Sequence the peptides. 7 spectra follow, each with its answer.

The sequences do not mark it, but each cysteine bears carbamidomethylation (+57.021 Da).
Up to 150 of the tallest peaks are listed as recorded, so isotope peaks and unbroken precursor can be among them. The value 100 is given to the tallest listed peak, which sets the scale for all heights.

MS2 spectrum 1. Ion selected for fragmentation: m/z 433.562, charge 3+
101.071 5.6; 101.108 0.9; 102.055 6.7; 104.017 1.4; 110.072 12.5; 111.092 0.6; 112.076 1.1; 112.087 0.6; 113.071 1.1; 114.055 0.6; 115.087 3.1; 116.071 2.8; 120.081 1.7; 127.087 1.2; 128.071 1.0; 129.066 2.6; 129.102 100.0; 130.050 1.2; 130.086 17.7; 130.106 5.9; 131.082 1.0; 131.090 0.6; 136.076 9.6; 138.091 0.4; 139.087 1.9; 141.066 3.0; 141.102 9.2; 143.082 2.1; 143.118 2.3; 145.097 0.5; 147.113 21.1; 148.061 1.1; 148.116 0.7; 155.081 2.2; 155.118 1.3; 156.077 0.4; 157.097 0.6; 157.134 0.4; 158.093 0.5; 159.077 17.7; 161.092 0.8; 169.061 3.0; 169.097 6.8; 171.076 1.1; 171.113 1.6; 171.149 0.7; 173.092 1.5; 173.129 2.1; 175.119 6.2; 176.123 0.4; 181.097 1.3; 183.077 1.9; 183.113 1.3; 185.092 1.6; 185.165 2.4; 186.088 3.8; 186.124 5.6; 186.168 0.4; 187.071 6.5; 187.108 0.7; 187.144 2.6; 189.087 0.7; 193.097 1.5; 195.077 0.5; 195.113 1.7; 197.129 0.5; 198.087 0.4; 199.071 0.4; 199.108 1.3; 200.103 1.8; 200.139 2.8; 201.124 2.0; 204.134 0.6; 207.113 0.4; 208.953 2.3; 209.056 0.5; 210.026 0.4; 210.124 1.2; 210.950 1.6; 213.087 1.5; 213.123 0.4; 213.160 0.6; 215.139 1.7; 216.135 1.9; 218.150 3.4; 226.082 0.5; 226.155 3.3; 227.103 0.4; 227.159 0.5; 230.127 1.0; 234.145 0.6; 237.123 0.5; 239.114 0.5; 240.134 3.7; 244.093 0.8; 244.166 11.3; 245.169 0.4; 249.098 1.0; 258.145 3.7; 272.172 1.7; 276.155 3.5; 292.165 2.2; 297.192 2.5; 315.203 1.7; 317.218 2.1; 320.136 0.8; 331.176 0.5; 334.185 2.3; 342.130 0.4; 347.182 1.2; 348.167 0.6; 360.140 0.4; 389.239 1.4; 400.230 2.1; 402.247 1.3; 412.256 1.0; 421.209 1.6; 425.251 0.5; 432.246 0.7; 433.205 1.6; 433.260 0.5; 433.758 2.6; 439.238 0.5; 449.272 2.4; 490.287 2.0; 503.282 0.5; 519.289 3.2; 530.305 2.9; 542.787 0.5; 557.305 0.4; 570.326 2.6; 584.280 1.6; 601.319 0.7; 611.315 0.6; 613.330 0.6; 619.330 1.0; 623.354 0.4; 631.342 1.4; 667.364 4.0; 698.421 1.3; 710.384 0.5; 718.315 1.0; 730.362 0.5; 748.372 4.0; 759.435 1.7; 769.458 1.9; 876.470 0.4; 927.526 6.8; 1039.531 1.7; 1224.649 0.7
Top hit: DAGQPAKQADVAK
How sure: very high
What each peak is: 101.071: imm. Q, 101.108: imm. K, 129.102: y1-H2O, 130.086: y1-NH3, 130.106: y1-H2O iso1, 131.090: y1-NH3 iso1, 147.113: y1, 148.116: y1 iso1, 159.077: a2, 169.061: b2-H2O, 187.071: b2, 200.139: y2-H2O, 201.124: y2-NH3, 218.150: y2, 226.082: b3-H2O, 244.093: b3, 297.192: internal PAK, 317.218: y3, 425.251: internal QPAK, 503.282: y5, 519.289: y10-H2O²⁺, 611.315: internal PAKQAD, 613.330: y6-H2O, 631.342: y6, 759.435: y7, 927.526: y9

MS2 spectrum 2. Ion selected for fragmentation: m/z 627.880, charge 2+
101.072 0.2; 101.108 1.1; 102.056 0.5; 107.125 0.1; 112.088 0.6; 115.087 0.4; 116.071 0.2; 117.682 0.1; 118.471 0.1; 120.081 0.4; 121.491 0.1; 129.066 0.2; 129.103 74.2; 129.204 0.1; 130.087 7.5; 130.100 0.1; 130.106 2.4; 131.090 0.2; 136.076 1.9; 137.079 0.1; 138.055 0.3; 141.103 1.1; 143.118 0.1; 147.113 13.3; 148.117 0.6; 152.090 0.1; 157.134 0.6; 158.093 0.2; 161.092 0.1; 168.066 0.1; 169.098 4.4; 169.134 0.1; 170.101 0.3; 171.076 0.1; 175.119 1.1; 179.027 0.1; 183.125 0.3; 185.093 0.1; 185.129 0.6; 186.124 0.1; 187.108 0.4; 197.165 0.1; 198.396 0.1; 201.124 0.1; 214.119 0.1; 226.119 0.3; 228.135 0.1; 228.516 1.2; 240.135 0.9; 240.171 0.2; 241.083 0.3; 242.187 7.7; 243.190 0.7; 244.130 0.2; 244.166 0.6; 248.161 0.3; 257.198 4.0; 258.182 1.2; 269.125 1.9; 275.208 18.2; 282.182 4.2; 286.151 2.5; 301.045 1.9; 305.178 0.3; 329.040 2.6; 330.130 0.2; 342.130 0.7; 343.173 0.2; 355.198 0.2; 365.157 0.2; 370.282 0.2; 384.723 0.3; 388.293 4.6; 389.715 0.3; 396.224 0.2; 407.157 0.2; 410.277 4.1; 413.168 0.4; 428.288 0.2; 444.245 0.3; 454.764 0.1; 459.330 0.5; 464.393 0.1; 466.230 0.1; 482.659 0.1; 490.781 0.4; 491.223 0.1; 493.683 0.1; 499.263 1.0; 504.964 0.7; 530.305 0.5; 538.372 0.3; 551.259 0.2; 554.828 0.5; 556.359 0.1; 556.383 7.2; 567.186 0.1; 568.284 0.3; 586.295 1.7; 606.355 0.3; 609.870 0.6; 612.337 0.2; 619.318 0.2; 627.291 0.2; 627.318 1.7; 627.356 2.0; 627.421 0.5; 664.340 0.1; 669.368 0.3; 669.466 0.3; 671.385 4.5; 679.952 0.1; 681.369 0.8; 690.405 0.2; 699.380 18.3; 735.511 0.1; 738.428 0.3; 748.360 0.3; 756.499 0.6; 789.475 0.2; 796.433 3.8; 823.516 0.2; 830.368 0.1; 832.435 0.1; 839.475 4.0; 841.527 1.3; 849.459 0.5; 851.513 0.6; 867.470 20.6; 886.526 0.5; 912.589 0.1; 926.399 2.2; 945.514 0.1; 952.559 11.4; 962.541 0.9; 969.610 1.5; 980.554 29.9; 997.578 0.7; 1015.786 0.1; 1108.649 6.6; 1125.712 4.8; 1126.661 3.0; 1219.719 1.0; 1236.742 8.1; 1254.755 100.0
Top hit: ERGGVSLPALKK
How sure: very high
What each peak is: 101.108: imm. K, 102.056: a1, 112.088: imm. R-NH3, 129.103: y1-H2O, 130.087: y1-NH3, 131.090: y1-NH3 iso1, 147.113: y1, 148.117: y1 iso1, 214.119: internal GGV, 226.119: internal GVS-H2O, 244.130: internal GVS, 257.198: y2-H2O, 258.182: y2-NH3, 269.125: b2-NH3, 275.208: y2, 282.182: internal LPA, 286.151: b2, 343.173: b3, 370.282: y3-H2O, 388.293: y3, 389.715: b8-H2O²⁺, 410.277: internal PALK, 428.288: y8²⁺, 459.330: y4, 490.781: b10²⁺, 499.263: b5, 554.828: b11²⁺, 556.383: y5, 568.284: b6-H2O, 586.295: b6, 669.466: y6, 671.385: a7, 681.369: b7-H2O, 699.380: b7, 756.499: y7, 796.433: b8, 839.475: a9, 849.459: b9-H2O, 867.470: b9, 912.589: y9, 952.559: a10, 962.541: b10-H2O, 969.610: y10, 980.554: b10, 1108.649: b11, 1125.712: y11, 1254.755: parent

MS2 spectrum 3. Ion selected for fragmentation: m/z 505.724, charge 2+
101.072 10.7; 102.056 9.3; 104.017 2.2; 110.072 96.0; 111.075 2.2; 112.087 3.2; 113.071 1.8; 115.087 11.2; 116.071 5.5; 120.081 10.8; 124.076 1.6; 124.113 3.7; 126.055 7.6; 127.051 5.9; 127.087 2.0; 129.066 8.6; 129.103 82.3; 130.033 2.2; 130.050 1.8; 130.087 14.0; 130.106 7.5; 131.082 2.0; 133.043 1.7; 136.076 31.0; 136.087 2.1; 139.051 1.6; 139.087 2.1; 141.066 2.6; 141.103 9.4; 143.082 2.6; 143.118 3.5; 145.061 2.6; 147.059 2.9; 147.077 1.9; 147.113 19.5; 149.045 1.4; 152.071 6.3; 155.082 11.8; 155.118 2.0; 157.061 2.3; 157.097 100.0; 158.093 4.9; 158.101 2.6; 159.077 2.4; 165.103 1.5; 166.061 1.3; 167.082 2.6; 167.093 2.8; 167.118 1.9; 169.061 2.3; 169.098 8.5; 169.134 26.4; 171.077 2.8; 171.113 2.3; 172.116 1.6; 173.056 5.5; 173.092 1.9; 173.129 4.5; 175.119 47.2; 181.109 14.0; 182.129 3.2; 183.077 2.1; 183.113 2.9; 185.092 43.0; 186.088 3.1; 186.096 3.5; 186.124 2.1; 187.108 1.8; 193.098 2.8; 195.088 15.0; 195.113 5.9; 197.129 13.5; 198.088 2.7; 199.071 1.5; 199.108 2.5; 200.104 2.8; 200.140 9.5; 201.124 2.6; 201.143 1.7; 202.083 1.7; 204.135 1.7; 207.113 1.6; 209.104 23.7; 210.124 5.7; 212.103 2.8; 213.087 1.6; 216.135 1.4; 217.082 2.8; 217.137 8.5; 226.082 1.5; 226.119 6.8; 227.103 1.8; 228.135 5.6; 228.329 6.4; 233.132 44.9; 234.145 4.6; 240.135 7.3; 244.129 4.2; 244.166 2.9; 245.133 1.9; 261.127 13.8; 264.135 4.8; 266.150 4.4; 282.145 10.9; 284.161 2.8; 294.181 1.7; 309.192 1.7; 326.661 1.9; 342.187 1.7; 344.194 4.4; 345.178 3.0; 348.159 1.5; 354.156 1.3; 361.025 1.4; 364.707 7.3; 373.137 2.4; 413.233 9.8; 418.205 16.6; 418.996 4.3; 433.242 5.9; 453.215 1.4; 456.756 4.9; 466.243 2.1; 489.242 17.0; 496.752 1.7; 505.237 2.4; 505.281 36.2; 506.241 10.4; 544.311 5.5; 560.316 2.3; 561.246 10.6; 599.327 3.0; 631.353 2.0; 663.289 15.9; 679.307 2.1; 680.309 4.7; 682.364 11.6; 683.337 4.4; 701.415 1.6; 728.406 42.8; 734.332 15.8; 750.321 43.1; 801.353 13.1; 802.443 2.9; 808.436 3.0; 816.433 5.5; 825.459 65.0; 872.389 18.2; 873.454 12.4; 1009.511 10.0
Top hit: M[Oxidation]ISCAEQR
How sure: high
What each peak is: 101.072: imm. Q, 102.056: imm. E, 112.087: imm. R-NH3, 133.043: imm. C(cam), 158.093: y1-NH3, 175.119: y1, 197.129: b2-CH4SO, 233.132: a2, 261.127: b2, 284.161: b3-CH4SO, 348.159: b3, 663.289: y5, 750.321: y6

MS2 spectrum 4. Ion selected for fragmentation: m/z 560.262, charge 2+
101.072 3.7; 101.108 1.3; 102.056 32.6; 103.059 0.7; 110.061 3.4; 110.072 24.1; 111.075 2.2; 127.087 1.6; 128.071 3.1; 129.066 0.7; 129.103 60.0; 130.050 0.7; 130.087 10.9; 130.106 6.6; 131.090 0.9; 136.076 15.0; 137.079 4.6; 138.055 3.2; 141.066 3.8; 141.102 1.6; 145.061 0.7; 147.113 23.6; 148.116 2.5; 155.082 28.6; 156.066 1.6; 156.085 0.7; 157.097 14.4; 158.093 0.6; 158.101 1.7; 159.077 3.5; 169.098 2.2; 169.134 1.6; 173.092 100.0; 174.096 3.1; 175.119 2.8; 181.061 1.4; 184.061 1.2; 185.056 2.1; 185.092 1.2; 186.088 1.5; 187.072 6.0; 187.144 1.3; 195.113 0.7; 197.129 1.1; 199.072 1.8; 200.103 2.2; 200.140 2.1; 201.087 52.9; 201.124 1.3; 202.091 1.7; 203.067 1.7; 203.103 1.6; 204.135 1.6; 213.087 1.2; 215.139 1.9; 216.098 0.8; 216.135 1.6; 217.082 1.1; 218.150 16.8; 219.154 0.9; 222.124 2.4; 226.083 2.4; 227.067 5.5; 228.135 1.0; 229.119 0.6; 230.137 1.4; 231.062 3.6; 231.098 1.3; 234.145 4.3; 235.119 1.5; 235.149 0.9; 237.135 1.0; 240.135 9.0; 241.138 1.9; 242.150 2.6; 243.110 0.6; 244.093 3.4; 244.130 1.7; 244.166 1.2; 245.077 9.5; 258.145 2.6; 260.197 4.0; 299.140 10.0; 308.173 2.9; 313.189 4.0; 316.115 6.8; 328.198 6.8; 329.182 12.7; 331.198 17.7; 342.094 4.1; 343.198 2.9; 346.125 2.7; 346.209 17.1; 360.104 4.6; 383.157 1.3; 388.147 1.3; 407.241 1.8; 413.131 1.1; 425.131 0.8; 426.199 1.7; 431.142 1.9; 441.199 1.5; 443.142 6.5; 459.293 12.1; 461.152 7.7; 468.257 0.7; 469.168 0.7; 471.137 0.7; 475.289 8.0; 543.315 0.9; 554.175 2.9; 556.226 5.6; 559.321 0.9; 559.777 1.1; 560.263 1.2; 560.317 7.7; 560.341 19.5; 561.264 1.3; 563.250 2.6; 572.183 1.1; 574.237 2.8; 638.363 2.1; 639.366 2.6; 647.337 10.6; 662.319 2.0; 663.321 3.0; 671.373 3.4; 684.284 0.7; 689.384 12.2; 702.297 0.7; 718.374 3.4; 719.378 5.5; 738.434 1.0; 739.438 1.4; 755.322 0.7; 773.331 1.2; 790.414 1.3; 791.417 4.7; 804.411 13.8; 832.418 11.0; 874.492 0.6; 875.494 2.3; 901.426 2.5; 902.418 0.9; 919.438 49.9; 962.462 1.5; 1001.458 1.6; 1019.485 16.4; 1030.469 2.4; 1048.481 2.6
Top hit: AEDDETLQAK
How sure: very high
What each peak is: 101.072: imm. Q, 101.108: imm. K, 102.056: imm. E, 103.059: imm. E iso1, 129.103: y1-H2O, 130.087: y1-NH3, 130.106: y1-H2O iso1, 131.090: y1-NH3 iso1, 147.113: y1, 148.116: y1 iso1, 173.092: a2, 174.096: a2 iso1, 187.144: internal TL-CO, 197.129: internal TL-H2O, 200.103: internal QA, 200.140: y2-H2O, 201.087: b2, 201.124: y2-NH3, 202.091: b2 iso1, 203.067: internal DD-CO, 203.103: internal ET-CO, 213.087: internal ET-H2O, 215.139: internal TL, 217.082: internal ED-CO, 218.150: y2, 219.154: y2 iso1, 227.067: internal ED-H2O, 231.062: internal DD, 231.098: internal ET, 242.150: internal LQ, 245.077: internal ED, 313.189: internal LQA, 316.115: b3, 328.198: y3-H2O, 329.182: y3-NH3, 342.094: internal EDD-H2O, 343.198: internal TLQ, 346.125: internal DET, 346.209: y3, 360.104: internal EDD, 413.131: b4-H2O, 431.142: b4, 459.293: y4, 461.152: internal DDET, 543.315: y5-NH3, 560.263: parent²⁺, 671.373: y6-H2O, 689.384: y6, 804.411: y7, 901.426: y8-H2O, 902.418: y8-NH3, 919.438: y8, 1030.469: y9-H2O, 1048.481: y9

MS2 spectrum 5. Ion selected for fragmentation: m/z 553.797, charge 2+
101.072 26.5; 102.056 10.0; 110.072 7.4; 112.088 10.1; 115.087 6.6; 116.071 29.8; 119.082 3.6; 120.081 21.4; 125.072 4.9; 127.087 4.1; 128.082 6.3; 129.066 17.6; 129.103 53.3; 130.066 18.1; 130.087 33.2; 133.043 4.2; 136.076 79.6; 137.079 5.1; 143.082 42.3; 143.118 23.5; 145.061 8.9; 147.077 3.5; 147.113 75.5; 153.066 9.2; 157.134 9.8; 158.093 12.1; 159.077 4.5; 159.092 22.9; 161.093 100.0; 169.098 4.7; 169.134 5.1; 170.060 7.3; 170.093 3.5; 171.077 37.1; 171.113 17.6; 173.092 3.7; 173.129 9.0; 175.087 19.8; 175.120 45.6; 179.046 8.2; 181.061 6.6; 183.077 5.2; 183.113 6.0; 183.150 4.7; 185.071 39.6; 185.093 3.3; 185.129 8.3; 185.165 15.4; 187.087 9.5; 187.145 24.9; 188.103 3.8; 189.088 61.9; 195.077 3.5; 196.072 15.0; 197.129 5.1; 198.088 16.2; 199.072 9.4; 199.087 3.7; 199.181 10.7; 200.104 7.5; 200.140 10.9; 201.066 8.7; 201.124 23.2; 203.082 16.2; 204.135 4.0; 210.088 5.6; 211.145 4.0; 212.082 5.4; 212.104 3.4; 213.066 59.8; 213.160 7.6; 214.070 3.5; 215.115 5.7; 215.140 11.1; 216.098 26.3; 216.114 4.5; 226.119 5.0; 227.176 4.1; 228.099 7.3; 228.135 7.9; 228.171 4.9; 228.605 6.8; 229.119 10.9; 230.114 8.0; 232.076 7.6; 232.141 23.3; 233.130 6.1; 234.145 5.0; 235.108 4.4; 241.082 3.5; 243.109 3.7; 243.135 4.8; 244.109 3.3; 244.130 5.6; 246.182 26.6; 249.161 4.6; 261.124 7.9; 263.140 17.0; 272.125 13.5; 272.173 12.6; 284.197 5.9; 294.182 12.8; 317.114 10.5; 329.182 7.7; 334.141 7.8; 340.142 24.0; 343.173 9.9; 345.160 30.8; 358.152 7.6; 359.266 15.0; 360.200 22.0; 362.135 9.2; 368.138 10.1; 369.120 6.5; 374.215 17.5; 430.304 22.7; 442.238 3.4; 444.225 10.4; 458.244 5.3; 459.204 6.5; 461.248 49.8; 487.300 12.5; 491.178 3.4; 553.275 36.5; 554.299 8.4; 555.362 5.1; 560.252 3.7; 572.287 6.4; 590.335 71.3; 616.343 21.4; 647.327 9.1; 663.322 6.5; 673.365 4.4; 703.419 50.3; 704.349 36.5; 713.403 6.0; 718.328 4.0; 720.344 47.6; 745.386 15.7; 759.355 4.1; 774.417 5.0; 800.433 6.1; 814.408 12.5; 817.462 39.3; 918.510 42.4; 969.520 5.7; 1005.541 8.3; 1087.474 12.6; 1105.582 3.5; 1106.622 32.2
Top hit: TSTNICALVK
How sure: very high
What each peak is: 129.103: y1-H2O, 130.087: y1-NH3, 133.043: imm. C(cam), 147.113: y1, 161.093: a2, 171.077: b2-H2O, 189.088: b2, 228.171: y2-H2O, 246.182: y2, 272.125: b3-H2O, 284.197: internal ALV, 329.182: internal TNI, 345.160: internal ICA, 359.266: y3, 430.304: y4, 458.244: internal ICAL, 459.204: internal NICA, 590.335: y5, 703.419: y6, 800.433: y7-NH3, 817.462: y7, 918.510: y8, 1005.541: y9

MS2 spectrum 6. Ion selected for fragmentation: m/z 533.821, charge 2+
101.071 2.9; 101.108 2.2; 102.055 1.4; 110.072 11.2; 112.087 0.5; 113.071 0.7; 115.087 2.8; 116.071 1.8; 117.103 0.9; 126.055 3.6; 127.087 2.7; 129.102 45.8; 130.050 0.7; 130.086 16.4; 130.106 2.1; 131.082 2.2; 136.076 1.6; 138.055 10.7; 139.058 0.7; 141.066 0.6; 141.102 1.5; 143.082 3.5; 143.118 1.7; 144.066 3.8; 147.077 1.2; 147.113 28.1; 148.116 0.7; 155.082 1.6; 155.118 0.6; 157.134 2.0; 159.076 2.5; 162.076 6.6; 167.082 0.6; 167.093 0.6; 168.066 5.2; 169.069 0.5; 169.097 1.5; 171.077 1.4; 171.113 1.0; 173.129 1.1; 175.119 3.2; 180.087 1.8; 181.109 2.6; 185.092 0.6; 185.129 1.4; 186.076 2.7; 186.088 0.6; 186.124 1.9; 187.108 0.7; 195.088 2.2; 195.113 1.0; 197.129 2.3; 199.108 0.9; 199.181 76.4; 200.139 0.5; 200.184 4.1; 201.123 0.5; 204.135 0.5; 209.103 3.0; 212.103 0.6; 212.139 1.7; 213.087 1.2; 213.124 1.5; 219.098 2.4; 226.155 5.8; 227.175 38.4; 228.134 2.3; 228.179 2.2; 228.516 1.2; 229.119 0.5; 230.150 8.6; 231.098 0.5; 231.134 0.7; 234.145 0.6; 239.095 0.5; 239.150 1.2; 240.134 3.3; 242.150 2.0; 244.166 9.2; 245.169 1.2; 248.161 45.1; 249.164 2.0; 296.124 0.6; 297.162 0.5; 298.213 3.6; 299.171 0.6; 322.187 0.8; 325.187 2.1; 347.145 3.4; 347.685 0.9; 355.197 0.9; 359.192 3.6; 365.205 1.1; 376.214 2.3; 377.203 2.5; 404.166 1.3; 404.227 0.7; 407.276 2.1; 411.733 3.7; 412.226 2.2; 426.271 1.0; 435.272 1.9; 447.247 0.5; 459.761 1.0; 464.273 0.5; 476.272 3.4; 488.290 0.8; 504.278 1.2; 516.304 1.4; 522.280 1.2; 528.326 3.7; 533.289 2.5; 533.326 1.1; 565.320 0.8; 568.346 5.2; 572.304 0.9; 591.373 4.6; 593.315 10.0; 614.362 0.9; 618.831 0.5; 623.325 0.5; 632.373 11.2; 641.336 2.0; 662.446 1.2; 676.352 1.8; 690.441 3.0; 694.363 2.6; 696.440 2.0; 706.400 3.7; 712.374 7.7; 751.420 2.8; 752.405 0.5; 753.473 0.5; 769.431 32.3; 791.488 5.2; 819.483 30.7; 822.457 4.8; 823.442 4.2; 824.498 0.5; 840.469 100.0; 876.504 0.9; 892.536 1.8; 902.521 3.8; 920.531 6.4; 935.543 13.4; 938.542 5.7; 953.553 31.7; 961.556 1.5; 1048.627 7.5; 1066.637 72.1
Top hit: LLAHRVETK
How sure: very high
What each peak is: 101.108: imm. K, 102.055: imm. E, 110.072: imm. H, 112.087: imm. R-NH3, 129.102: y1-H2O, 130.086: y1-NH3, 130.106: y1-H2O iso1, 147.113: y1, 148.116: y1 iso1, 157.134: internal LA-CO, 181.109: internal AH-CO, 185.129: internal LA, 199.181: a2, 200.184: a2 iso1, 201.123: internal VE-CO, 209.103: internal AH, 213.087: internal ET-H2O, 227.175: b2, 228.179: b2 iso1, 229.119: internal VE, 230.150: y2-H2O, 231.098: internal ET, 231.134: y2-NH3, 248.161: y2, 249.164: y2 iso1, 298.213: b3, 322.187: internal LAH, 359.192: y3-H2O, 365.205: internal AHR, 376.214: y6-H2O²⁺, 377.203: y3, 407.276: a4, 411.733: y7-H2O²⁺, 412.226: y7-NH3²⁺, 435.272: b4, 464.273: internal AHRV, 476.272: y4, 522.280: internal HRVE, 591.373: b5, 614.362: y5-H2O, 632.373: y5, 662.446: a6, 690.441: b6, 751.420: y6-H2O, 752.405: y6-NH3, 769.431: y6, 791.488: a7, 819.483: b7, 822.457: y7-H2O, 823.442: y7-NH3, 840.469: y7, 892.536: a8, 902.521: b8-H2O, 920.531: b8, 935.543: y8-H2O, 953.553: y8, 1066.637: parent

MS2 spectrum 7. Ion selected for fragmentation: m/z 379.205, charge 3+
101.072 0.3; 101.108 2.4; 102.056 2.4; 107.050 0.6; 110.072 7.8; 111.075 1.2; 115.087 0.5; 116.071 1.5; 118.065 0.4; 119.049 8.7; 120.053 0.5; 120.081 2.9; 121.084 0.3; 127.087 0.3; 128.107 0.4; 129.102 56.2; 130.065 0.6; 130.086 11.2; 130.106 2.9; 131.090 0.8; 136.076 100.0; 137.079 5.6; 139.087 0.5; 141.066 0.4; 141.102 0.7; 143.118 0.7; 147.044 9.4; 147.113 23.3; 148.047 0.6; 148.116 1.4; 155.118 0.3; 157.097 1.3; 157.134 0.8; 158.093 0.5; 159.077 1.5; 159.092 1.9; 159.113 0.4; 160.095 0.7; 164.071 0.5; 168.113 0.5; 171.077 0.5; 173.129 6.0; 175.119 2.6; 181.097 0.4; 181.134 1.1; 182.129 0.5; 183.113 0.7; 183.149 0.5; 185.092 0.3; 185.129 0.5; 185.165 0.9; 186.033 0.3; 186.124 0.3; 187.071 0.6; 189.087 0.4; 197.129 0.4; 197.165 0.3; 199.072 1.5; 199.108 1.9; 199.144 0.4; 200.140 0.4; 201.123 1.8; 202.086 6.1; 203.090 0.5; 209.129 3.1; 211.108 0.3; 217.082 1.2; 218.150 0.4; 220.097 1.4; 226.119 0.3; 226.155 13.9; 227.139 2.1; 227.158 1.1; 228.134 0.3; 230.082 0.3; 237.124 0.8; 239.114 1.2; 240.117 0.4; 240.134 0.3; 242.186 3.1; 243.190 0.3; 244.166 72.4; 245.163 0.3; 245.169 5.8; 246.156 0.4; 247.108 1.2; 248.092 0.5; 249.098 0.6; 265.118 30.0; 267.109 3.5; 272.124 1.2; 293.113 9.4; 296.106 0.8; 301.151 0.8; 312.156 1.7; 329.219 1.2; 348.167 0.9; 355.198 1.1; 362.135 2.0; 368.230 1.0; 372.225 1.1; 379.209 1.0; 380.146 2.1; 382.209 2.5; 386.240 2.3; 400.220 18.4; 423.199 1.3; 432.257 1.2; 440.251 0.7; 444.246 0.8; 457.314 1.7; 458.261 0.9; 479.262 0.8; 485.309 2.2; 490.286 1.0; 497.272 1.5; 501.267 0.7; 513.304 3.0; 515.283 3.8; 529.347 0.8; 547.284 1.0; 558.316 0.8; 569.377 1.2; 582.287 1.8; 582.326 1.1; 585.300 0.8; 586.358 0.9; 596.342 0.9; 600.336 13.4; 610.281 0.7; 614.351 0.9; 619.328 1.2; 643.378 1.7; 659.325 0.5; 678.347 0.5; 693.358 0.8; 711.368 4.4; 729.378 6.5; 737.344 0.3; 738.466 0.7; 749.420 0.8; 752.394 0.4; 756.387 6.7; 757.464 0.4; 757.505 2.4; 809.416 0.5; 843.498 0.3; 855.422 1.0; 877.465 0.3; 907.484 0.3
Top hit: YESLKGVDPK
How sure: very high
What each peak is: 101.108: imm. K, 102.056: imm. E, 129.102: y1-H2O, 130.086: y1-NH3, 130.106: y1-H2O iso1, 131.090: y1-NH3 iso1, 136.076: imm. Y, 137.079: imm. Y iso1, 147.113: y1, 148.116: y1 iso1, 157.097: internal GV, 173.129: internal SL-CO, 183.113: internal SL-H2O, 186.124: internal KG, 189.087: internal ES-CO, 199.072: internal ES-H2O, 201.123: internal SL, 217.082: internal ES, 226.155: y2-H2O, 227.139: y2-NH3, 227.158: y2-H2O iso1, 242.186: internal LK, 243.190: internal LK iso1, 244.166: y2, 245.169: y2 iso1, 265.118: a2, 272.124: internal GVD, 293.113: b2, 312.156: internal VDP, 329.219: internal SLK, 362.135: b3-H2O, 386.240: internal SLKG, 400.220: internal KGVD, 440.251: y4-H2O, 458.261: y4, 497.272: y5-H2O, 515.283: y5, 643.378: y6, 678.347: b6, 843.498: y8

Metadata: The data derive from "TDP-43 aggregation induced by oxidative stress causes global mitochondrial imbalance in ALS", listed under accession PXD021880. The sample under study is from Mus musculus. Enzyme: trypsin. The data come from Q Exactive HF. The software merged each recognised isotope cluster into one peak at charge 1.